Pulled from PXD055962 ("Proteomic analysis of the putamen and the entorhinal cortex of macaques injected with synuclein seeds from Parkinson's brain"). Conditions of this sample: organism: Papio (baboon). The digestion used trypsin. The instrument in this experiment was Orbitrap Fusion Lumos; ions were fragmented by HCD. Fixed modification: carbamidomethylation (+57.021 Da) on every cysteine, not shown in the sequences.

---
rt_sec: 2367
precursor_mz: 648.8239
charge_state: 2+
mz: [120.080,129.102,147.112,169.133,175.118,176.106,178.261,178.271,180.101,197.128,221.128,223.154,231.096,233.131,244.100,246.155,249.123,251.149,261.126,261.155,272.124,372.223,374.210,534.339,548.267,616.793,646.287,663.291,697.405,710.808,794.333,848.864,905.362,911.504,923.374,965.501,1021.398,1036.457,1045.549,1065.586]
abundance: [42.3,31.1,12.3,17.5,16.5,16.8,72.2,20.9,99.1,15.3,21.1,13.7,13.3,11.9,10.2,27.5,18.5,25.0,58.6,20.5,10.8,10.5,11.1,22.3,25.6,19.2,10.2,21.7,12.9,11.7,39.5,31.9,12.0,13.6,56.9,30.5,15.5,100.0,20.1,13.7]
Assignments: 120.08 = imm. F; 175.12 = y1+; 231.10 = b2+; 965.50 = y9+
Leading candidate: ETTPSSTFTGIR [tentative]
Precursor neutral mass: 1295.633 Da